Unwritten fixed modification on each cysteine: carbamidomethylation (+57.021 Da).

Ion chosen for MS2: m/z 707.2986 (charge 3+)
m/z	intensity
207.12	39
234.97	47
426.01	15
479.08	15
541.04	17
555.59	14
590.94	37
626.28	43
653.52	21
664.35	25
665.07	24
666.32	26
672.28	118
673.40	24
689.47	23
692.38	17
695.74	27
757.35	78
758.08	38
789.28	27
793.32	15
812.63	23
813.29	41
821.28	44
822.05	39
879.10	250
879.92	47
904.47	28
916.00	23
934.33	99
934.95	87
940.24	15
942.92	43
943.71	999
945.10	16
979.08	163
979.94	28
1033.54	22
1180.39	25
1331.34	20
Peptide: YAEDQDAFFEDYAEAHAK (99%)
Modified residues: none
Molecular formula: C95H126N22O34
Matched intensity: 77%
Backbone bonds with an ion: 9 of 17
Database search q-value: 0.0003
Measured neutral mass: 2118.874 Da
Order not shown by the fragments: D6-A7, F9-D11, A13-K18
Marked peaks:
207.12	39	a_2
234.97	47	b_2
426.01	15	none
479.08	15	b_4
541.04	17	none
555.59	14	none
590.94	37	y_10²⁺
626.28	43	y_6
653.52	21	none
664.35	25	y_11²⁺
665.07	24	none
666.32	26	b_11²⁺
672.28	118	none
673.40	24	none
689.47	23	none
692.38	17	none
695.74	27	none
757.35	78	y_13²⁺
758.08	38	none
789.28	27	y_7
793.32	15	none
812.63	23	none
813.29	41	none
821.28	44	y_14²⁺
822.05	39	none
879.10	250	y_15²⁺
879.92	47	none
904.47	28	none
916.00	23	none
934.33	99	y_16-H2O²⁺
934.95	87	y_16-NH3²⁺
940.24	15	b_8
942.92	43	b_16-H2O²⁺
943.71	999	y_16²⁺
945.10	16	none
979.08	163	y_17²⁺
979.94	28	none
1033.54	22	none
1180.39	25	y_10
1331.34	20	b_11

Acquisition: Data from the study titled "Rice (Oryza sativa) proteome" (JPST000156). The sample comes from Oryza sativa. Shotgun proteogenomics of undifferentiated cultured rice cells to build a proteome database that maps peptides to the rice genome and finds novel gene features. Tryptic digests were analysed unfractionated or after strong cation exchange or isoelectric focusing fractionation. Experimental condition: material: undifferentiated cultured cells; extract: tryptic digest; fraction: IEF fraction 1. The digesting enzyme was trypsin. Mass spectrometer: LTQ Orbitrap. Fragments were measured at unit resolution, so match them within 0.5 m/z.